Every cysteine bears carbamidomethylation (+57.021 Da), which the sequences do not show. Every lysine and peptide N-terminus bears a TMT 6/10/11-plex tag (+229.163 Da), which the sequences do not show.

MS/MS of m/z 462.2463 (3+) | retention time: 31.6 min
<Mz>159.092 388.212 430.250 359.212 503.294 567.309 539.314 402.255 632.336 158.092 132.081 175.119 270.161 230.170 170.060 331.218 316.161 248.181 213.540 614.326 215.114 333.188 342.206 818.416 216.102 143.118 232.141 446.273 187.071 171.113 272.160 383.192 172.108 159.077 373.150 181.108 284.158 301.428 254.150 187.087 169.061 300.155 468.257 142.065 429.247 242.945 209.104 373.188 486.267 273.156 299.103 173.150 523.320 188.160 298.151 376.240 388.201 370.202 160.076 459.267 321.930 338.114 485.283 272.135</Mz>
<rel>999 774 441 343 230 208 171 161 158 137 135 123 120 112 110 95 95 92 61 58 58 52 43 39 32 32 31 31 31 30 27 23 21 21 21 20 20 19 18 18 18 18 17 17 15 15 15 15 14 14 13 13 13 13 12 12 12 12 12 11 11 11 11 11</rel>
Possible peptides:
- EAHWEGLTGR | confident, 99%
Modified residues: only the fixed ones; Elemental formula: C58[13C]4H94N17[15N]O18; Monoisotopic mass: 1383.7098 Da; Precursor mass error: +5.2 ppm; Share of listed intensity explained: 70%; Bonds covered: 9 of 9; Neutral mass: 1383.717 Da
Identified fragments: y1 at 175.12; y2 at 232.14; y3 at 333.19; y4 at 446.27; y5 at 503.29; y6 at 632.34; y7 at 818.42; b1 at 359.21; b2 at 430.25; b3 at 567.31; b3++ at 284.16; y1-NH3 at 158.09; y2-NH3 at 215.11; y3-NH3 at 316.16; y4-NH3 at 429.25; y5-H2O at 485.28; y5-NH3 at 486.27; y6-H2O at 614.33; a1 at 331.22; a2 at 402.26; a3 at 539.31; GL-CO internal at 143.12; TG internal at 159.08; EG-H2O internal at 169.06; GL internal at 171.11; AH-CO internal at 181.11; EG internal at 187.07; AH internal at 209.10; GLT-H2O internal at 254.15; GLT internal at 272.16; EGL internal at 300.16; WEG internal at 373.15; immonium W at 159.09; tag ion at 230.17

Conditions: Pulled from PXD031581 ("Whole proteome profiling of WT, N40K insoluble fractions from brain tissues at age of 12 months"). Organism: Mus musculus. The digesting enzyme was trypsin. Data were collected with HCD fragmentation on Q Exactive HF.